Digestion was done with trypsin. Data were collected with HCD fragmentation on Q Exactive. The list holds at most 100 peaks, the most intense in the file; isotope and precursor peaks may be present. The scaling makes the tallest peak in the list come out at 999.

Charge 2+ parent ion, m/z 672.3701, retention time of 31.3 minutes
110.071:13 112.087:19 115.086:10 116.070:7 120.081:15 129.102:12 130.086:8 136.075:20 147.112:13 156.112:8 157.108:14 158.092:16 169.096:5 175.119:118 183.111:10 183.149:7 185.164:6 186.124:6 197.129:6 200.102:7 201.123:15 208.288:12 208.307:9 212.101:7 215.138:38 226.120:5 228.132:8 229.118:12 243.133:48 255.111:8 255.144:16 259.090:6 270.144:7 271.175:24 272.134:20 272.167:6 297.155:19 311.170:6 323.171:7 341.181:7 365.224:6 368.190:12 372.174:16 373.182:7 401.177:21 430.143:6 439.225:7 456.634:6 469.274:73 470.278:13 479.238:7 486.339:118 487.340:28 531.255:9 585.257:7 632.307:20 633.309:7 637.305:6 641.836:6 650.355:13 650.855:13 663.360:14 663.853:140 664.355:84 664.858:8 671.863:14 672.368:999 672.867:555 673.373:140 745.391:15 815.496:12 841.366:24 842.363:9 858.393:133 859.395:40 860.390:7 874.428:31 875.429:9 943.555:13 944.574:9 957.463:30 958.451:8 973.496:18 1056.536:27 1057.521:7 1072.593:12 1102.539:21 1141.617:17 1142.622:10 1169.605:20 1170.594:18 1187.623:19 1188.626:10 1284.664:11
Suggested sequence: RDEQTLDVVLR (almost certain, 99%)
Error: +3.8 ppm; Matched intensity: 80%; Cleavages seen: 8 of 10; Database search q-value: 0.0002; Observed mass: 1342.726 Da; Order taken from the database: T5-D7
Ions assigned: immonium R-17 at 112.087, y1-18 at 157.108, y1-17 at 158.092, y1 at 175.119, int. TL-18 at 197.129, int. LD-28 at 201.123, int. TL at 215.138, int. LD at 229.118, b2-17 at 255.111, y2-17 at 271.175, b2 at 272.134, a3 at 373.182, b3 at 401.177, b8(2+) at 479.238, y4 at 486.339, y4 13C at 487.340, prec-18(2+) at 663.360, prec-17(2+) at 663.853, prec-17(2+) 13C at 664.355, prec-17(2+) 13C2 at 664.858, prec(2+) at 672.368, prec(2+) 13C at 672.867, prec(2+) 13C2 at 673.373, y7 at 815.496, b7-17 at 841.366, b7-17 13C at 842.363, b7 at 858.393, b7 13C at 859.395, y8 at 943.555, b8 at 957.463, b9 at 1056.536, y9 at 1072.593, a10 at 1141.617, a10 13C at 1142.622, b10 at 1169.605, y10-17 at 1170.594, y10 at 1187.623, y10 13C at 1188.626